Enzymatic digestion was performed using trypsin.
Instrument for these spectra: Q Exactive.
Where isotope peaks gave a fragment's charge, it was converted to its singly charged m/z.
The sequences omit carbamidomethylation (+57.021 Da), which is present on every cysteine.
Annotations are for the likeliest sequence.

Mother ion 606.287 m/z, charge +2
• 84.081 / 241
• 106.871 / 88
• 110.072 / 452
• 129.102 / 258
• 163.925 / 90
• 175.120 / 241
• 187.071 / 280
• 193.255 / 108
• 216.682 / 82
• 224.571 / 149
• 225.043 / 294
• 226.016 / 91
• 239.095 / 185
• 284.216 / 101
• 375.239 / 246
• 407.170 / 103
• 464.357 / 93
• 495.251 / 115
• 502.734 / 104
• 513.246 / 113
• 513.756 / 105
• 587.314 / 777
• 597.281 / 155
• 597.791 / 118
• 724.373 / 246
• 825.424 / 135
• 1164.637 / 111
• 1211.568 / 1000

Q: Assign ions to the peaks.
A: {"y1": 175.120, "y3": 375.239, "y5": 587.314, "y6": 724.373, "y7": 825.424, "y9 2+": 513.246, "b2": 187.071, "precursor-H2O 2+": 597.281, "precursor": 1211.568, "H immonium": 110.072}

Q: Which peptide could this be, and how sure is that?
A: ADEATHPDSIR
How sure: very strong, 99%

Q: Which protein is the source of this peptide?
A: Aquaporin TIP3-1 (TIP3-1, P26587), residues 14 to 24; it is shared, with other genes numbering 1.

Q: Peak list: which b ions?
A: b2.

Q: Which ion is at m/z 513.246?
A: m/z 513.246 is due to y9 2+, that is, the last 9 residues (EATHPDSIR), charge 2+.